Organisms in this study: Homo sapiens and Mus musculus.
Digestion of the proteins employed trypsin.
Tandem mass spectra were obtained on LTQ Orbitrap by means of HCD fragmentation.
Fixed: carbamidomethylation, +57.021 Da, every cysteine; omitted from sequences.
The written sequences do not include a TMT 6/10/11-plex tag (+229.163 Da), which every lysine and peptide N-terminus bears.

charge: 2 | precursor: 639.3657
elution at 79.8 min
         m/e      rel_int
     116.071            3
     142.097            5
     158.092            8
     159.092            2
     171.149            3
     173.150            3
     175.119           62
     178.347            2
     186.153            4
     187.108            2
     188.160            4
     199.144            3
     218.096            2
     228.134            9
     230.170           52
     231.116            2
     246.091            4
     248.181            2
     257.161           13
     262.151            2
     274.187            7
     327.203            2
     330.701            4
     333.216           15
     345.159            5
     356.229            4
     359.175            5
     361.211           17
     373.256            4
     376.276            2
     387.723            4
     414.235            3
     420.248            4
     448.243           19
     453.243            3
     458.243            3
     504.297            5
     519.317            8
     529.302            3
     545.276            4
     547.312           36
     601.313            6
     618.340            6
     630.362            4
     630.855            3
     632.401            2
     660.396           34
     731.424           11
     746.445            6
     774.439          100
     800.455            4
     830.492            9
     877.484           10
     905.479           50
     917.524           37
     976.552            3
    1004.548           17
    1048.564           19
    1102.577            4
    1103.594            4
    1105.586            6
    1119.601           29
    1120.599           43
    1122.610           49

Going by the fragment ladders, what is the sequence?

Precursor (2+) at m/z 639.3657: neutral mass 1276.717 Da.

Series: y; read from: C-terminus; start: water plus a proton (19.018):
y1 175.119: +156.101 = R
y2 274.187: +99.068 = V
y3 373.256: +99.069 = V
y4 504.297: +131.041 = M
y5 618.340: +114.043 = N
y6 731.424: +113.084 = L/I
y7 830.492: +99.068 = V
y8 917.524: +87.032 = S
Gap from the last y ion to MH+: 360.20 = M with the terminal +229.16

b series read N-terminus first; origin at a proton (1.007):
b1 361.211: +360.204 = M with the terminal +229.16
b2 448.243: +87.032 = S
b3 547.312: +99.069 = V
b4 660.396: +113.084 = L/I
b5 774.439: +114.043 = N
b6 905.479: +131.040 = M
b7 1004.548: +99.069 = V
From: last b ion; to: whole peptide (MH+ - H2O); difference: 255.17 = a gap, perhaps R + V

Record: peptide MSVLNMVVR, matched; mass 1276.720 Da, calculated. The steps do not tell L from I, so the letters chosen there are not shown by the ladders.

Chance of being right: 99%
Matched peaks:
774.439  b(5)
175.119  y(1)
230.170  tag ion
905.479  b(6)
917.524  y(8)
547.312  b(3)
660.396  b(4)
448.243  b(2)
361.211  b(1)
1004.548  b(7)
333.216  a(1)
257.161  y(2)-NH3
731.424  y(6)
877.484  a(6)
830.492  y(7)
228.134  int(LN)
158.092  y(1)-NH3
519.317  a(3)
274.187  y(2)
618.340  y(5)
601.313  y(5)-NH3
746.445  a(5)
359.175  int(LNM)
504.297  y(4)
345.159  int(NMV)
420.248  a(2)
246.091  int(NM)
373.256  y(3)
356.229  y(3)-NH3
630.362  precursor-H2O(2+)
458.243  int(VLNM)
529.302  b(3)-H2O
976.552  a(7)
414.235  int(SVLN)
199.144  int(VV)
171.149  int(VV-CO)
630.855  precursor-NH3(2+)
231.116  int(MV)
327.203  int(VLN)
218.096  int(NM-CO)
632.401  a(4)
187.108  int(SV)